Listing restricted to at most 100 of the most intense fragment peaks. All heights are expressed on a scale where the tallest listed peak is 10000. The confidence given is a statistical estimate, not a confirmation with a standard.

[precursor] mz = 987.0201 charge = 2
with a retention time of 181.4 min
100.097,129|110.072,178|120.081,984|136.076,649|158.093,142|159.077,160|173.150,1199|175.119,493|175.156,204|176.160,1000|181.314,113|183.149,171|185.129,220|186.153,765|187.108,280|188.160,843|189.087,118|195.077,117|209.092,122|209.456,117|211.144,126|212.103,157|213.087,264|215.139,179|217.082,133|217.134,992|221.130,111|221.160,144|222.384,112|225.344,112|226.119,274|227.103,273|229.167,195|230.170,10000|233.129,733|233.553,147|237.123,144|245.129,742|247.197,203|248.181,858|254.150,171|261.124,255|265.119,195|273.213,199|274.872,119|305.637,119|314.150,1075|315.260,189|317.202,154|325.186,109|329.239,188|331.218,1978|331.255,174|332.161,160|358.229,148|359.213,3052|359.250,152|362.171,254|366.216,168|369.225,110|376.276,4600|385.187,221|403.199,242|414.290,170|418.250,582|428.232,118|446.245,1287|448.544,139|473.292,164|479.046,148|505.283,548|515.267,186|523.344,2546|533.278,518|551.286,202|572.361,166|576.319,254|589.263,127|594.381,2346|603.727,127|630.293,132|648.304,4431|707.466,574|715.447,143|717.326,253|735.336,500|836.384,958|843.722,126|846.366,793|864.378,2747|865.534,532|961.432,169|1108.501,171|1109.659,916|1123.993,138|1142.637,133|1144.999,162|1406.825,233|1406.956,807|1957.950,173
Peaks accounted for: 376.276 [y1+], 523.344 [y2+], 594.381 [y3+], 707.466 [y4+], 865.534 [y6+], 1109.659 [y8+], 359.213 [b1+], 446.245 [b2+], 533.278 [b3+], 648.304 [b4+], 735.336 [b5+], 864.378 [b6+], 961.432 [b7+], 1108.501 [b8+], 359.250 [y1-NH3+], 428.232 [b2-H2O+], 515.267 [b3-H2O+], 630.293 [b4-H2O+], 717.326 [b5-H2O+], 846.366 [b6-H2O+], 331.218 [a1+], 418.250 [a2+], 505.283 [a3+], 836.384 [a6+], 159.077 [internal-SA], 185.129 [internal-AL], 189.087 [internal-SE-CO], 209.092 [internal-EP-H2O], 217.082 [internal-SE], 217.134 [internal-PF-CO], 227.103 [internal-EP], 245.129 [internal-PF], 314.150 [internal-PFS-H2O], 332.161 [internal-PFS], 403.199 [internal-PFSA], 120.081 [immonium F], 230.170 [cleaved tag]
Shortlist:
* (tmt)-ESSDSEPFSALAFK(tmt), 99%
Modified residues: a TMT 6/10/11-plex tag on the N-terminus and a TMT 6/10/11-plex tag on K14
Molecular formula: C83[13C]8H139N17[15N]2O29
Monoisotopic mass: 1972.0195 Da
Cleavages seen: 12 of 13
Source protein: Tr-type G domain-containing protein (EHUX00137_LOCUS10795, A0A7S3RYX1)
Location: 379-392
Measured neutral mass: 1972.026 Da
Residues whose order the peaks leave open: S9-A10

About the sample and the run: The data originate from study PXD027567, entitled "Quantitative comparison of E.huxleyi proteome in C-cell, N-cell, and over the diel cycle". Source organism: Emiliania huxleyi. Digest: trypsin. How were the spectra acquired? On Q Exactive HF, using HCD.